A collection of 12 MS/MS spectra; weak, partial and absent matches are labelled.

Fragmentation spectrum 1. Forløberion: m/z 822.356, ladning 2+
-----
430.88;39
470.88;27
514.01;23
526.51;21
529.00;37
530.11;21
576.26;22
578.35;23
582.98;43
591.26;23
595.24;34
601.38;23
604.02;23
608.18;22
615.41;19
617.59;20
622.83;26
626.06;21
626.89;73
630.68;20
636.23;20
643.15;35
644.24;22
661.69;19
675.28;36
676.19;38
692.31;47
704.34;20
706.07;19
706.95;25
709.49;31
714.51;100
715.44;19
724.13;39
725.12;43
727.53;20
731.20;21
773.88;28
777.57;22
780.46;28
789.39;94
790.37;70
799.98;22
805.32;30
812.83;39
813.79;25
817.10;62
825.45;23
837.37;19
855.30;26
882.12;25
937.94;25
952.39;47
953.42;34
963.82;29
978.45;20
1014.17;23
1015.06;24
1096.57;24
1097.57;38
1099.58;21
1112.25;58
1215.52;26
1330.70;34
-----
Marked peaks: y7 = 789.39, y6 or b6 = 692.31, y8 = 952.39, b6-NH3 or y6-NH3 = 675.28, y8 M+1 = 953.42, b7 = 855.30, y9 = 1099.58, b7-H2O = 837.37
Peptide call: SNLDDFYPAEEDTK (confidence 70%); or something unlisted (confidence 30%)

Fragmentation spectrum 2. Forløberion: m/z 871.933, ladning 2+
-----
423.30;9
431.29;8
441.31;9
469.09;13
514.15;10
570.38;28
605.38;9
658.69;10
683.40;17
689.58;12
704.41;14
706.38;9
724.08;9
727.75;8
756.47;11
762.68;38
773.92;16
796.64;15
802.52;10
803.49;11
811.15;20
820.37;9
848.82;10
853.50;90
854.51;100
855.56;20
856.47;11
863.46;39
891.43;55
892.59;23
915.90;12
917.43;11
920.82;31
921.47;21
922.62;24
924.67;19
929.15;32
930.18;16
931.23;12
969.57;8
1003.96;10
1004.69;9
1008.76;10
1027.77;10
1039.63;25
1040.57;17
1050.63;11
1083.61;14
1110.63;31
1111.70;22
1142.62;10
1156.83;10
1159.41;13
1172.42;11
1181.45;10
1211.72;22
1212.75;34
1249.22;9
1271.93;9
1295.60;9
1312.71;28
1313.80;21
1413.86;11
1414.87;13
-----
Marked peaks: y13-H2O 2+ = 762.68, y9 = 1110.63, y4 = 570.38, y11 = 1312.71, y8 = 1039.63, y10 = 1211.72, y9 M+1 = 1111.70, y11 M+1 = 1313.80, y7 = 924.67, y8 M+1 = 1040.57, y5 = 683.40, y6 = 796.64, b7 = 704.41, y12 = 1413.86, y3 = 441.31, a6 = 605.38, y3-H2O = 423.30, b4 = 431.29
Peptide call: NSQTTTADQLLEFFK (confidence 99%)
Intensity explained: 29% | Bonds covered: 10 of 14 | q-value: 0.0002 | Source protein: Splicing regulatory glutamine/lysine-rich protein 1 (SREK1, Q8WXA9)

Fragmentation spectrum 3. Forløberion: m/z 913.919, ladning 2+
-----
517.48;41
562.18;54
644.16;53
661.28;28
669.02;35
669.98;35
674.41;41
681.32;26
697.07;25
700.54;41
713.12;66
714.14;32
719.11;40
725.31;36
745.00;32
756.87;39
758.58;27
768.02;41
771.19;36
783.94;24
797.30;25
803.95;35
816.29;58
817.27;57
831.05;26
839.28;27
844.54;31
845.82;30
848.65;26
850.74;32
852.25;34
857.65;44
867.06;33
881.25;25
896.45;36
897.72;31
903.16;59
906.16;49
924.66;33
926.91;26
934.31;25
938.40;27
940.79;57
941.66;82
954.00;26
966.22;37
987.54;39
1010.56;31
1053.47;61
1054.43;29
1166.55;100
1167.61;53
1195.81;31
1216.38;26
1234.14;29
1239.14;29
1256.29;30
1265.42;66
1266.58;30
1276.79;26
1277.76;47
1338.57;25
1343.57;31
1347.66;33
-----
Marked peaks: y10 = 1166.55, y11 = 1265.42, y9 = 1053.47, b5 = 562.18, y10 M+1 = 1167.61, y11 M+1 = 1266.58, y9 M+1 = 1054.43, b6 = 661.28, y8 = 938.40, y6 = 681.32
Peptide call: DANNFVLDEQTQQAPH (confidence 60%); or something unlisted (confidence 40%)

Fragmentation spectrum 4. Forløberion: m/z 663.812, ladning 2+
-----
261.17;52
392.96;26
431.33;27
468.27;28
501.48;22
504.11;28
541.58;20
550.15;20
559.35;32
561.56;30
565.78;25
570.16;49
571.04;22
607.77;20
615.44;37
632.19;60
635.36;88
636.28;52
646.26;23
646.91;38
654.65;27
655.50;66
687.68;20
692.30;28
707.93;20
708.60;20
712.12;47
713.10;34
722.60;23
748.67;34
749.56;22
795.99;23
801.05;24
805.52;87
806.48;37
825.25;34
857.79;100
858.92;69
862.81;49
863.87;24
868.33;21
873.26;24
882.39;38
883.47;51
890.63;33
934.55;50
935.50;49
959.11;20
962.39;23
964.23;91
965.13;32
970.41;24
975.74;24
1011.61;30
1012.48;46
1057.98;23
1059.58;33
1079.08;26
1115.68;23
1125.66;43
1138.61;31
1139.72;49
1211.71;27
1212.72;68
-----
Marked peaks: y6 = 635.36, y8 = 805.52, y2 = 261.17, y9 = 934.55, y8 M+1 = 806.48, y7 = 748.67, y11 = 1138.61, b5-H2O = 504.11, b7 = 692.30, precursor-H2O 2+ = 654.65, y4 = 431.33, y10 2+ = 541.58
Peptide call: GMGM[Oxidation]EGIGFGINK (confidence 95%)
Intensity explained: 21% | Bonds covered: 8 of 12 | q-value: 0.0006 | Source protein: Heterogeneous nuclear ribonucleoprotein M (HNRNPM, P52272)

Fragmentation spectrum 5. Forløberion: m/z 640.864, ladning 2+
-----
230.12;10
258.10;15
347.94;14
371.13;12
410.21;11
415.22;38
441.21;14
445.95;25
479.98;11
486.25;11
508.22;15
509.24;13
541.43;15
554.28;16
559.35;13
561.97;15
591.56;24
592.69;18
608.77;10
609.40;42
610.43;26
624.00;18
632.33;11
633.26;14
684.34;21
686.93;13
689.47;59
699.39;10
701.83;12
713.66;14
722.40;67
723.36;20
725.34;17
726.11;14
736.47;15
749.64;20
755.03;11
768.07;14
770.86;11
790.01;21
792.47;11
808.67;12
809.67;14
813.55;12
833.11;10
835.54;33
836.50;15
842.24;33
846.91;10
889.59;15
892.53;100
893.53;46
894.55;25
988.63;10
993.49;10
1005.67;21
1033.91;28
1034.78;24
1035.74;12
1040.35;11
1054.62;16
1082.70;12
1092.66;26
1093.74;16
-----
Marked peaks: y8 = 892.53, y6 = 722.40, y8 M+1 = 893.53, y5 = 609.40, y7 = 835.54, y10 = 1092.66, y9 = 1005.67, y6 M+1 = 723.36, y10 M+1 = 1093.74, b3-H2O = 258.10, y7 M+1 = 836.50, y4 = 508.22, b6 = 559.35, b4-H2O = 371.13, y9-NH3 = 988.63, b10 = 993.49
Peptide call: TSSLGLLTGYIR (confidence 99%)
Intensity explained: 36% | Bonds covered: 8 of 11 | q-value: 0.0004 | Source protein: Protein ELYS (AHCTF1, Q8WYP5)

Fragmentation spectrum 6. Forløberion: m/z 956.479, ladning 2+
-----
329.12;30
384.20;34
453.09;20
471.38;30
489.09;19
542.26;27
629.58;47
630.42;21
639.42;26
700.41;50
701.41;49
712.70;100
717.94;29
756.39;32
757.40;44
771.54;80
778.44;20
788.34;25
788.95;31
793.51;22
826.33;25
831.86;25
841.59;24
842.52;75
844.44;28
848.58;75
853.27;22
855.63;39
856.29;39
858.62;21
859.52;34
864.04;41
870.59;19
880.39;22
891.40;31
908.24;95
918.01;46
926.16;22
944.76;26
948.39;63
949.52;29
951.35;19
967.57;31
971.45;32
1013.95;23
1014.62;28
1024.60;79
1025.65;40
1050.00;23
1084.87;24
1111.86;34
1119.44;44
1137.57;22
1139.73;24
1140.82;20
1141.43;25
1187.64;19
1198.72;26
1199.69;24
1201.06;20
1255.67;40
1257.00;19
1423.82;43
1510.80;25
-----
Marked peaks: y16 2+ = 712.70, y11 = 1024.60, y8 = 757.40, y16 = 1423.82, y14 = 1255.67, y11 M+1 = 1025.65, b5-H2O = 384.20, y4 = 471.38, y13 = 1198.72, b8-H2O = 639.42, y17 = 1510.80, y13 M+1 = 1199.69, b14-H2O = 1137.57
Peptide call: AGTATSPAGSSPAVAGGTQRPA (confidence 98%)
Intensity explained: 24% | Bonds covered: 7 of 21 | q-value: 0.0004 | Source protein: Treacle protein (TCOF1, Q13428)

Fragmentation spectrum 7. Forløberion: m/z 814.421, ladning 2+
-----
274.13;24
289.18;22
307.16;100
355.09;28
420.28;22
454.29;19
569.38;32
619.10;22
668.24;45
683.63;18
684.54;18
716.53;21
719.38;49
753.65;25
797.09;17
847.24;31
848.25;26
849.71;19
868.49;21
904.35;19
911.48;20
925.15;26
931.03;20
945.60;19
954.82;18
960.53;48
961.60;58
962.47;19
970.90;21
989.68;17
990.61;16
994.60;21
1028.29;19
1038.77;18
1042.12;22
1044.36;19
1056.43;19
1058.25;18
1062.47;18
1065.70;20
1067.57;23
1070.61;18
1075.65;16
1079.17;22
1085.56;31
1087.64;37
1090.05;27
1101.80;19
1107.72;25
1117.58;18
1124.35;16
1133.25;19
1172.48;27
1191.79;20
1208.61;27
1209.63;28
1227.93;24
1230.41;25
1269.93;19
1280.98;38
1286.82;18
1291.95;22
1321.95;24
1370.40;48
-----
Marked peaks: y2 = 307.16, y6 = 719.38, y8 = 960.53, b7 = 668.24, b6 = 569.38, y7 = 847.24, b12 = 1208.61, b13 = 1321.95, y2-H2O = 289.18, y3 = 420.28, b10 = 1038.77
Peptide call: DVPSLGVLQEGLLC[Carbamidomethyl]Q (confidence 95%)
Intensity explained: 26% | Bonds covered: 7 of 14 | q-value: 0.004 | Source protein: Bromodomain adjacent to zinc finger domain protein 2A (BAZ2A, Q9UIF9)

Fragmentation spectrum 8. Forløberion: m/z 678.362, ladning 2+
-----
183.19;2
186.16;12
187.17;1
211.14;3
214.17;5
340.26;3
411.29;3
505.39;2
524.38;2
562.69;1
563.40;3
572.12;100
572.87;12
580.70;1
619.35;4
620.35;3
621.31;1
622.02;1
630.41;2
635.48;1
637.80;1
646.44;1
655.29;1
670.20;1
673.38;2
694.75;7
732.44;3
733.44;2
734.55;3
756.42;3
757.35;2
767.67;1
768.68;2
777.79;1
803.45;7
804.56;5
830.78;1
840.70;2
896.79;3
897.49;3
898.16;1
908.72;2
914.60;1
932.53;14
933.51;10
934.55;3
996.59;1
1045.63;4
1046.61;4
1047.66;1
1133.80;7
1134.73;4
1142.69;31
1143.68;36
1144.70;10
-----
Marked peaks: y10 2+ = 572.12, y10 = 1142.69, y8 = 932.53, a2 = 186.16, y8 M+1 = 933.51, y7 = 803.45, b2 = 214.17, y5 = 619.35, y9 = 1045.63, y6 = 732.44, y4 = 505.39
Peptide call: NVPLEAINEQTK (confidence 99%)
Intensity explained: 56% | Bonds covered: 7 of 11 | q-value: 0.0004 | Source protein: Eukaryotic translation initiation factor 5B (EIF5B, O60841)

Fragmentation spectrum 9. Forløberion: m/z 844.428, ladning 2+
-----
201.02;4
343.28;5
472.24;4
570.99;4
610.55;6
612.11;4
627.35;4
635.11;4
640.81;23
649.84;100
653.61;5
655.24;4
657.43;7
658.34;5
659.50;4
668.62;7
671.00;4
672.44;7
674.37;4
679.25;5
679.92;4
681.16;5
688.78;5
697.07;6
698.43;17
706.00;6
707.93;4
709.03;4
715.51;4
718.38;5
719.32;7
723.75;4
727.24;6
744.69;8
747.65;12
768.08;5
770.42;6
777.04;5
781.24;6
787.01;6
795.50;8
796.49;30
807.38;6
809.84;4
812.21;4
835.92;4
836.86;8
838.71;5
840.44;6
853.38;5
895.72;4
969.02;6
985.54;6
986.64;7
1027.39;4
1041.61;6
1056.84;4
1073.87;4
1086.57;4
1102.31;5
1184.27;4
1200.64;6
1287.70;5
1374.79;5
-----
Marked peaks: y7 = 657.43, y8 = 770.42, y12 = 1200.64, y10 = 985.54, y13 = 1287.70, y14 = 1374.79, y3 = 343.28, y11 = 1086.57, b2 = 201.02, y4 = 472.24
Peptide call: AEISSNTSQLGGAEPVK (confidence 90%)
Intensity explained: 11% | Bonds covered: 10 of 16 | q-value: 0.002 | Source protein: HMG box transcription factor BBX (BBX, Q8WY36)

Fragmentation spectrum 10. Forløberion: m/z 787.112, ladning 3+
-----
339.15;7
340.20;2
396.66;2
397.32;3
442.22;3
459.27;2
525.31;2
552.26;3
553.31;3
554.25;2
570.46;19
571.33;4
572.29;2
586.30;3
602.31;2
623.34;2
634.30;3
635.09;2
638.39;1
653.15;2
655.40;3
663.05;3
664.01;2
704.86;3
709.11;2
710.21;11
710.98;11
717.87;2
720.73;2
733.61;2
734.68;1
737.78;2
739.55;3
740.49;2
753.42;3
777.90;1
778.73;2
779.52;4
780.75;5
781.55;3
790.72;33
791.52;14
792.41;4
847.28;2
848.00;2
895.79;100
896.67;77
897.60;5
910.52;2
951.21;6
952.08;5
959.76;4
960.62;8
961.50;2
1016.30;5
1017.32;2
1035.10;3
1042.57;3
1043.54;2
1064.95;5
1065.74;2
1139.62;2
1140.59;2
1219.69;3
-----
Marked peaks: y17 2+ = 895.79, y15 2+ = 790.72, b6 = 570.46, y20 3+ = 710.21, y20 2+ = 1064.95, y19 2+ = 1016.30, b8 = 780.75, y18 2+ = 959.76, b6 M+1 = 571.33, y12 2+ = 663.05, b5 = 442.22, y16 2+ = 847.28
Peptide call: SGSPLQPIPASPPPQIPPGLRPR (confidence 90%)
Intensity explained: 45% | Bonds covered: 7 of 22 | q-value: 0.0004 | Source protein: DNA-directed RNA polymerase I subunit RPA34 (POLR1G, O15446)

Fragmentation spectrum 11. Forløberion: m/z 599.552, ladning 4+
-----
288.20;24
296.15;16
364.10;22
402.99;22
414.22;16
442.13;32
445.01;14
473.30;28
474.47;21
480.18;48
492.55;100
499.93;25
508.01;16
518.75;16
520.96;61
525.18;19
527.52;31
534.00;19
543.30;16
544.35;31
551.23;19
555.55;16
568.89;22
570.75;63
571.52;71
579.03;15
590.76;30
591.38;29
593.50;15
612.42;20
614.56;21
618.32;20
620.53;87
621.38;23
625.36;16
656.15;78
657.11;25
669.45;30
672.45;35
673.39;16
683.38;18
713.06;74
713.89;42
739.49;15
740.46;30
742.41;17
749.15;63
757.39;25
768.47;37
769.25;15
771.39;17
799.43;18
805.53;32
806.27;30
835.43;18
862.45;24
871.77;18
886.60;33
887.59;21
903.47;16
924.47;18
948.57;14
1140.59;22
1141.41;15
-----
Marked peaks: y11 2+ = 620.53, y12 2+ = 656.15, y13 2+ = 713.06, y6 = 768.47, y15 2+ = 805.53, y9 2+ = 527.52, b6 = 544.35, y5 = 669.45, b5 = 473.30, y2 = 288.20, y10 = 1140.59, y17 3+ = 618.32, y8 = 924.47, b11 2+ = 543.30, y11 3+ = 414.22, b12 2+ = 579.03, y10 M+1 = 1141.41
Peptide call: ASSQVALENANAVSEGVVHEDLR (confidence 99%)
Intensity explained: 31% | Bonds covered: 12 of 22 | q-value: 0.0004 | Source protein: Nucleolar protein 56 (NOP56, O00567)

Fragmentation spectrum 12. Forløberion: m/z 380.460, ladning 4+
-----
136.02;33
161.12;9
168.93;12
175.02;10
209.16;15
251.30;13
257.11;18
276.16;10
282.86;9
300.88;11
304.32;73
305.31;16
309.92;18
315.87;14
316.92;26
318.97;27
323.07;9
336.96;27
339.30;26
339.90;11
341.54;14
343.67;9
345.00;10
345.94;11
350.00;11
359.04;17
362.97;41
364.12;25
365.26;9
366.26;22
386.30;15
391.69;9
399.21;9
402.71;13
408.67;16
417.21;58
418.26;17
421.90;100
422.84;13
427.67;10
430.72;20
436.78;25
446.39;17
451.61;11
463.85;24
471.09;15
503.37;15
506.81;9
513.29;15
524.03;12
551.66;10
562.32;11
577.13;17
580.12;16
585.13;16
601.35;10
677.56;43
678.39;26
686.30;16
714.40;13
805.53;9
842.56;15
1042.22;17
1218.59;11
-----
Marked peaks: b7 2+ = 421.90, y2 = 304.32, y3 = 417.21, y5 = 677.56, Imm-Y = 136.02, y5 2+ = 339.30, y3 M+1 = 418.26, y4 = 580.12, y9 2+ = 585.13, y3 2+ = 209.16, b7 = 842.56, b6 = 714.40, b3 = 350.00, y4-H2O = 562.32, b9 2+ = 551.66, y1 = 175.02, y3-H2O = 399.21, y6 = 805.53
Peptide call: IVHINHQPYLER (confidence 99%)
Intensity explained: 40% | Bonds covered: 7 of 11 | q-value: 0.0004 | Source protein: Probable ATP-dependent RNA helicase DDX17 (DDX17, Q92841)

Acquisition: The sample analysed here came from Homo sapiens. Sample details: strain: HEK293 Flp-In T-REx; material: centrosome-nucleus complexes; extract: streptavidin pull-down (BioID). Protein cleavage by trypsin. Fragmentation: CID; instrument: Orbitrap Fusion. Expect fragment mass errors of up to 0.5 m/z.